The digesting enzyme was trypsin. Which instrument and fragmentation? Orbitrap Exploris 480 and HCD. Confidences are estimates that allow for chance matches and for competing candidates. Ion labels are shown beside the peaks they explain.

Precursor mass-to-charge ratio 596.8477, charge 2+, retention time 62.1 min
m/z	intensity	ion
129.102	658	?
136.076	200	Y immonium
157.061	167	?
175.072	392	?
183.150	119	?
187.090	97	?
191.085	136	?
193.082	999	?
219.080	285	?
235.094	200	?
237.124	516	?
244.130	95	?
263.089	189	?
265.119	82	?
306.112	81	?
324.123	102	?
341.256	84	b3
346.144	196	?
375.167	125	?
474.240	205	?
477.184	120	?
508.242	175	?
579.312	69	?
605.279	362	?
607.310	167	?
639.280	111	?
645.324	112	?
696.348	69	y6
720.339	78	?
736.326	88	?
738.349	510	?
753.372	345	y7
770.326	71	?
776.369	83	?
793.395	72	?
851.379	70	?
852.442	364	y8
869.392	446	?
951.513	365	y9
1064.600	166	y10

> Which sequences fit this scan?
KLVVGVAMYGR
Match confidence: 0.99

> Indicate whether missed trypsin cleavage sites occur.
It contains 1, located after K1.

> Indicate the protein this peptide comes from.
GH18 domain-containing protein (100141460, A0A8R2LVZ8), residues 469 to 479; it is shared, with other genes numbering 1.

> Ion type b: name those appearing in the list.
b3.

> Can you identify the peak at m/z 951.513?
For m/z 951.513, the assignment is y9: the last 9 residues (VVGVAMYGR), charge 1+.